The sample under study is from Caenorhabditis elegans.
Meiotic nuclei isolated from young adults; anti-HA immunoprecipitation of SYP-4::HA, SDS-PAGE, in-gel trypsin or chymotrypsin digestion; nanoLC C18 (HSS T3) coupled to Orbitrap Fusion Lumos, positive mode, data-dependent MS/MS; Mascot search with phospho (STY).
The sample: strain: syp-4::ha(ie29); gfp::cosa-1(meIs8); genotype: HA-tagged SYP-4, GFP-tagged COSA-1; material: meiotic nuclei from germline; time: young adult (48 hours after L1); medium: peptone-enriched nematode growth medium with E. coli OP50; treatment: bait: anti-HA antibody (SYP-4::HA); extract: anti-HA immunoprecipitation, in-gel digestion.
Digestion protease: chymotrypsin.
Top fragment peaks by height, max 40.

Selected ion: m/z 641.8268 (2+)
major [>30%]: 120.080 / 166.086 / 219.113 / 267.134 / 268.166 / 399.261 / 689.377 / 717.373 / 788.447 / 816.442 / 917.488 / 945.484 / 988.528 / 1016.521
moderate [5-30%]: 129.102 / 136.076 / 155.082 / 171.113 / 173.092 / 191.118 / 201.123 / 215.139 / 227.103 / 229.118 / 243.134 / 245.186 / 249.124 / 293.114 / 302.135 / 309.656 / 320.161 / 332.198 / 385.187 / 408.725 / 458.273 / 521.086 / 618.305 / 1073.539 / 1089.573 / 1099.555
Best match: TRTVC(cam)VVEATF [very high, 99%]
Theoretical neutral mass: 1281.6387 Da | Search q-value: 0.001 | Protein: C-type lectin domain-containing protein (clec-123, Q9TYL0) | Species: Caenorhabditis elegans | Measured neutral mass: 1281.639 Da | Order not shown by the fragments: T1-V4
Peak annotations: 166.086 -> y1 | 267.134 -> y2 | 458.273 -> b4 | 618.305 -> b5 | 309.656 -> b5++ | 717.373 -> b6 | 816.442 -> b7 | 408.725 -> b7++ | 945.484 -> b8 | 1016.521 -> b9 | 249.124 -> y2-H2O | 320.161 -> y3-H2O | 1099.555 -> b10-H2O | 689.377 -> a6 | 788.447 -> a7 | 917.488 -> a8 | 988.528 -> a9 | 155.082 -> internal AT-H2O | 173.092 -> internal AT | 201.123 -> internal TV | 229.118 -> internal VE | 302.135 -> internal EAT | 120.080 -> Imm-F